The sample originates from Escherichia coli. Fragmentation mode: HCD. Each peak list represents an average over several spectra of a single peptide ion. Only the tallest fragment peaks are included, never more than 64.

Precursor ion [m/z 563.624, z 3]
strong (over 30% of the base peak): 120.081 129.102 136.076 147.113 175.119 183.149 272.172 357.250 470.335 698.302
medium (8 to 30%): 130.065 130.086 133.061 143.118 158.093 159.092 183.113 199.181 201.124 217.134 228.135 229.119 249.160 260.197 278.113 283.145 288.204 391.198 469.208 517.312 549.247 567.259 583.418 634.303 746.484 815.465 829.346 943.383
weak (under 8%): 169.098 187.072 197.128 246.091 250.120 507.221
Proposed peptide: KGM[Oxidation]FSMMNYLLPLK
Confidence: fairly high, 95%
Modified residues: oxidation on M3
Matched intensity: 58%
Source protein: Phosphoenolpyruvate carboxykinase (ATP) (pckA, P22259)
Residues: 213-226
Residues the ladder does not order: K1-S5
Fragment assignments:
y1	147.113
y2	260.197
y3	357.250
y4	470.335
y5	583.418
y6	746.484
b5	567.259
b6	698.302
b7	829.346
b8	943.383
y1-H2O	129.102
y1-NH3	130.086
b2-NH3	169.098
b5-H2O	549.247
b6-CH4SO	634.303
internal-MN	246.091
internal-NY-CO	250.120
internal-NY	278.113
internal-NYL	391.198
immonium F	120.081
immonium Y	136.076